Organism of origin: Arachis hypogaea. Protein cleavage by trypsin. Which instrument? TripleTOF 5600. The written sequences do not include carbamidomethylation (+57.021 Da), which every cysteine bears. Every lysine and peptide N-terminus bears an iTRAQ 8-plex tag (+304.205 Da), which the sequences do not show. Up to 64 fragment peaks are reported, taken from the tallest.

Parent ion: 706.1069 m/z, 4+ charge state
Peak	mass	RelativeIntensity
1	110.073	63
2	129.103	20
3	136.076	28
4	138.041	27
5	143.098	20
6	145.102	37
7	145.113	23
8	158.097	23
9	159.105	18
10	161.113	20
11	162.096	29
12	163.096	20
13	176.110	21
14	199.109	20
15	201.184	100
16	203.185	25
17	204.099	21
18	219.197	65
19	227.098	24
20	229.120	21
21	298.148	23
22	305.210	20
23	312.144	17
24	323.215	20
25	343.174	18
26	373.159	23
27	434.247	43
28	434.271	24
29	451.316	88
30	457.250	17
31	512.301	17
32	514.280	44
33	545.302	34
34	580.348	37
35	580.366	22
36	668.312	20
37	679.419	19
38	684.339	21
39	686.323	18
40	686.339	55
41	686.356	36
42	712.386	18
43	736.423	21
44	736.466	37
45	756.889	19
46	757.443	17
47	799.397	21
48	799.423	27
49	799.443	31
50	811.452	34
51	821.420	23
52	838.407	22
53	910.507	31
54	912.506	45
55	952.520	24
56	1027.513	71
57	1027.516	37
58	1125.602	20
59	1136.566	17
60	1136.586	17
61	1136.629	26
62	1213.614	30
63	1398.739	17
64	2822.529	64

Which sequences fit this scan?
{"EHDLLDVSGQNEEVSEGVEK": "firm"}

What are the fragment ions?
y1 at 451.32, imm. H at 110.07, b3 at 686.34, b5 at 912.51, b6++ at 514.28, b1 at 434.25, b6 at 1027.52, b8 at 1213.61, b4 at 799.42, y6 at 952.52, b12++ at 821.42, y2 at 580.37, cleaved tag at 305.21, b11++ at 756.89, y3 at 679.42, b10 at 1398.74

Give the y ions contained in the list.
y1, y2, y3 and y6.

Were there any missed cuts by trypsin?
Zero.